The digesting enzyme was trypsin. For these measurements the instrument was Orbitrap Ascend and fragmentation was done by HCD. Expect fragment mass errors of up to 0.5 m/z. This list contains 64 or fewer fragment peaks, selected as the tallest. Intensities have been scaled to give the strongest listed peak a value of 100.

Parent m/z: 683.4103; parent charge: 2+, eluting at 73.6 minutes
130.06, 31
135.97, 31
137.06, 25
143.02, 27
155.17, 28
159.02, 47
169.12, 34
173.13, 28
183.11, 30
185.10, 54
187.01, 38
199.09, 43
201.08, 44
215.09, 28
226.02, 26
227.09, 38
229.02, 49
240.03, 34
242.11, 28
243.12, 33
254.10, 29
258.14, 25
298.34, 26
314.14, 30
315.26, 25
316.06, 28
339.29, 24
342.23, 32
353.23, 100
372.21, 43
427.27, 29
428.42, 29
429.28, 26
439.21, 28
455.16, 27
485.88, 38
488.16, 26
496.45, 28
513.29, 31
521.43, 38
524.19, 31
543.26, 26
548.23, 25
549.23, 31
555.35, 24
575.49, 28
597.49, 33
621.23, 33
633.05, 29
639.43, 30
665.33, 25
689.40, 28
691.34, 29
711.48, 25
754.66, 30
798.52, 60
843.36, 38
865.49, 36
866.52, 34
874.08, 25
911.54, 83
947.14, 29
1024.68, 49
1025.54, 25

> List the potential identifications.
DLLILQQLLMR[+10.0083] (very high)

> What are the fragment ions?
185.10 (y_1); 201.08 (a_2); 229.02 (b_2); 314.14 (a_3); 316.06 (y_2); 342.23 (b_3); 427.27 (a_4); 429.28 (y_3); 455.16 (b_4); 513.29 (y_8^2); 798.52 (y_6); 911.54 (y_7); 1024.68 (y_8); 1025.54 (y_8 iso1)

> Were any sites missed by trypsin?
None.

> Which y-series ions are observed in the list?
y1, y2, y3, y6, y7 and y8.

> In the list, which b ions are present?
b2, b3 and b4.